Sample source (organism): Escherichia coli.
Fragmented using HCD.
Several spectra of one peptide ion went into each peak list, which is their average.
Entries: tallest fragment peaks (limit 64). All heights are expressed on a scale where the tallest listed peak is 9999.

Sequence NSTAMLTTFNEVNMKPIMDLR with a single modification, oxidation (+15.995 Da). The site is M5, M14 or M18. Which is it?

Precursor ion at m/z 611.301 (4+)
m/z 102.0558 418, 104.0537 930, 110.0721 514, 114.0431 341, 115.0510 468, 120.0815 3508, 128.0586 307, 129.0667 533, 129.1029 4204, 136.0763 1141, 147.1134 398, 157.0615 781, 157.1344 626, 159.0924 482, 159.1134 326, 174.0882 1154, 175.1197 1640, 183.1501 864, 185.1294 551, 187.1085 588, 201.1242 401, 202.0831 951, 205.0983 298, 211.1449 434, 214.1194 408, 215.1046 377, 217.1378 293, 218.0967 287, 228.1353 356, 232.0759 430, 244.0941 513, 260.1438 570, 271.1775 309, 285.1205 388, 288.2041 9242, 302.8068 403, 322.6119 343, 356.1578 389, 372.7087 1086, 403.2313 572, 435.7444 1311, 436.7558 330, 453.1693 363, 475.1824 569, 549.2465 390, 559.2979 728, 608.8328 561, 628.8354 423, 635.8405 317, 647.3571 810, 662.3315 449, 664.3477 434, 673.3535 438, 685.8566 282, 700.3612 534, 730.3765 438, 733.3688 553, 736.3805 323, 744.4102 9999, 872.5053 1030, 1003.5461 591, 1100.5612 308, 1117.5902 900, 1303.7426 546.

Agreement with y9++ at 559.2979, y8 at 1003.5461 and y9 at 1117.5902 is found for M5 but not for M14. The evidence from y6++ at 372.7087, y6 at 744.4102 and y7 at 872.5053 fits M5 and not M18. The site is M5, and the peptide is written NSTAM[Oxidation]LTTFNEVNMKPIMDLR.

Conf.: near certain
Fragment annotation:
- 102.0558: E immonium
- 104.0537: M immonium
- 120.0815: F immonium
- 174.0882: a2
- 175.1197: y1
- 183.1501: internal PI-CO
- 202.0831: b2
- 211.1449: internal PI
- 214.1194: internal VN
- 244.0941: internal NE
- 260.1438: internal MK
- 271.1775: y2-NH3
- 285.1205: b3-H2O
- 288.2041: y2
- 356.1578: b4-H2O
- 372.7087: y6++
- 403.2313: y3
- 436.7558: y7++
- 559.2979: y9++
- 608.8328: y10++
- 647.3571: y5
- 664.3477: y11-H2O++
- 673.3535: y11++
- 730.3765: y12++
- 744.4102: y6
- 872.5053: y7
- 1003.5461: y8
- 1100.5612: y9-NH3
- 1117.5902: y9